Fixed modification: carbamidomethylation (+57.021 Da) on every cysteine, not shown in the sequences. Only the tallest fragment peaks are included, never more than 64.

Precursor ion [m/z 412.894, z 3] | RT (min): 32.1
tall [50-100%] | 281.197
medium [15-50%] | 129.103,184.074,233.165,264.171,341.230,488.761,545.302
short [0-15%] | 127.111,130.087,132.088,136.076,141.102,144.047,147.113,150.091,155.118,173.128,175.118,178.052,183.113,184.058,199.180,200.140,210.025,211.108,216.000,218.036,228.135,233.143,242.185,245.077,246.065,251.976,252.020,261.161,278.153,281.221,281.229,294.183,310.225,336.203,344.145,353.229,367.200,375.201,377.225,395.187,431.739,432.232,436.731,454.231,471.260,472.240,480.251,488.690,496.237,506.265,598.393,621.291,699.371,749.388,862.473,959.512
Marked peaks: y1 (147.113), y2 (278.153), y3 (377.225), y4 (506.265), y5 (621.291), y6 (749.388), y7 (862.473), y7^2 (431.739), y8^2 (488.761), y9^2 (545.302), b2 (261.161), b3 (375.201), b8 (959.512), y1-18 (129.103), y1-17 (130.087), y8-17^2 (480.251), b4-17 (471.260), a2 (233.165), internal-DEV (344.145), internal-KDEV (472.240)
Plausible peptides:
1. FLNLKDEVMK | 99%
Chemical formula: C56H93N13O16S
Monoisotopic mass: 1235.6584 Da
Matched intensity: 40%
Backbone bonds with an ion: 9 of 9

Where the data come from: This sample is of Dictyostelium discoideum origin. Experimental condition: strain: AX3; genotype: wild type; treatment: immunoprecipitation with anti-O-Ser-fucose antibody; extract: anti-FOS immunoprecipitate. The proteins underwent trypsin digestion. For these measurements the instrument was Q Exactive Plus and fragmentation was done by HCD.